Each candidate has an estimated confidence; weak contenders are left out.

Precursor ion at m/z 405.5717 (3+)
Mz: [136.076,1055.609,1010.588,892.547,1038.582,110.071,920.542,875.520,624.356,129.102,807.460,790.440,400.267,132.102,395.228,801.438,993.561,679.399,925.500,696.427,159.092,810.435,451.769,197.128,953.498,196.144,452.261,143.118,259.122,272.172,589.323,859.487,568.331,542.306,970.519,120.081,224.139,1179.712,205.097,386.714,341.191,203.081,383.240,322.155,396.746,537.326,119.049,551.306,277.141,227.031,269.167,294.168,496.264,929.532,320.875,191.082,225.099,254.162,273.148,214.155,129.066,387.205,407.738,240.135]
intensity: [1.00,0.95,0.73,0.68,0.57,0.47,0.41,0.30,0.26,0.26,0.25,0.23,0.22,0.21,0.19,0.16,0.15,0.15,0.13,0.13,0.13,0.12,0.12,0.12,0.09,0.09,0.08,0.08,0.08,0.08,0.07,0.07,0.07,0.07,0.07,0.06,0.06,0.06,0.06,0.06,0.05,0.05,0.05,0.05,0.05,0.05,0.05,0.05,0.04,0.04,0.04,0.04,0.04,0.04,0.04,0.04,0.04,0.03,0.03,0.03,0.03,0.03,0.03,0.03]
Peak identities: H immonium = 110.071 | y(1) = 132.102 | Y immonium = 136.076 | b(2)-NH3 = 277.141 | b(2) = 294.168 | b(6)-H2O^2 = 395.228 | b(7)-H2O^2 = 451.769 | b(7)-NH3^2 = 452.261 | b(8)^2 = 542.306 | b(4) = 551.306 | b(5) = 679.399 | b(6) = 807.460 | a(7) = 892.547 | b(7) = 920.542
Candidate: HRKEKQLYL
Posterior probability: 99%
Formula: C55H91N17O14
Monoisotopic mass: 1213.6931 Da
Mass error: +0.1 ppm
Intensity explained: 37%
Cleavages seen: 6 of 8
Species: Homo sapiens
Observed mass: 1213.693 Da

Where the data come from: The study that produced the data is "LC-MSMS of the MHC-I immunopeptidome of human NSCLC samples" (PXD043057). Organism of origin: Homo sapiens. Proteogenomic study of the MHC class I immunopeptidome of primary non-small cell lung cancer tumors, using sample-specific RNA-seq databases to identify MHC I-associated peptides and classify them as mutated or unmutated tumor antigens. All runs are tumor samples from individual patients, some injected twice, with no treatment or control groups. The workflow contained no protease digestion step. The instrument used was orbitrap.